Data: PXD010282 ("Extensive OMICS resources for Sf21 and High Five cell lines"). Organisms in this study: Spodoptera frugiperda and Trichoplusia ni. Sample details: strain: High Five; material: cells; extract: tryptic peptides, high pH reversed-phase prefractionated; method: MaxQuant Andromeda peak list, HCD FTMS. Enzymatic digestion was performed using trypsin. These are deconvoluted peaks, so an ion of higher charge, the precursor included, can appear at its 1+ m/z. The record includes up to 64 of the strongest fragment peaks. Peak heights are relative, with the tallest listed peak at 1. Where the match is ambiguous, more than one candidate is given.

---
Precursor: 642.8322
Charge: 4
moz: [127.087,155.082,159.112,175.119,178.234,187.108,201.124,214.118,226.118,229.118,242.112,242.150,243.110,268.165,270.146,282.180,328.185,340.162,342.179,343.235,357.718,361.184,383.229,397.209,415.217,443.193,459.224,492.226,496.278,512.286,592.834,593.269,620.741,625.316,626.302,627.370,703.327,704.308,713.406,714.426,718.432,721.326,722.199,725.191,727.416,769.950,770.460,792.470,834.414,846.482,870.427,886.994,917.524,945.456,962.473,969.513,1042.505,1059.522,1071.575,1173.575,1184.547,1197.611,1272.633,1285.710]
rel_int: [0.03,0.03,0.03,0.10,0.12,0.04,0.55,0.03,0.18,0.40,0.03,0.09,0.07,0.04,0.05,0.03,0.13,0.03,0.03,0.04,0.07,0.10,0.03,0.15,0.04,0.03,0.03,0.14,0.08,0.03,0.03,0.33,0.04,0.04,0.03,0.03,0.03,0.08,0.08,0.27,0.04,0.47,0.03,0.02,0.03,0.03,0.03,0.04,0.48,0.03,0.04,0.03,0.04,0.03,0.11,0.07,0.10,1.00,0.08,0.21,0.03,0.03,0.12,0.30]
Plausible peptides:
1. DLVSVLQEANQVVNPQLQTMADR [99%]
Modifications: none | Molecular formula: C108H182N32O38S | Calculated mass: 2567.3014 Da | Precursor error: -0.6 ppm | Explained intensity: 74% | Cleavages seen: 15 of 22 | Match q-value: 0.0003 | Stretches of unproven order: D1-L2, V5-L6, Q7-Q11, A21-D22
Fragment matches: 159.112 [VS-CO internal] | 175.119 [y1] | 187.108 [VS internal] | 201.124 [a2] | 214.118 [VN internal] | 226.118 [PQ internal] | 229.118 [b2] | 242.150 [LQ internal] | 243.110 [NQ internal] | 328.185 [b3] | 340.162 [NPQ internal] | 342.179 [NQV internal] | 361.184 [y3] | 397.209 [b4-H2O] | 415.217 [b4] | 492.226 [y4] | 496.278 [b5-H2O] | 593.269 [y5] | 627.370 [b6] | 703.327 [y6-H2O] | 704.308 [y6-NH3] | 721.326 [y6] | 834.414 [y7] | 945.456 [y8-NH3] | 962.473 [y8] | 1042.505 [y9-NH3] | 1059.522 [y9] | 1173.575 [y10] | 1197.611 [b11] | 1272.633 [y11]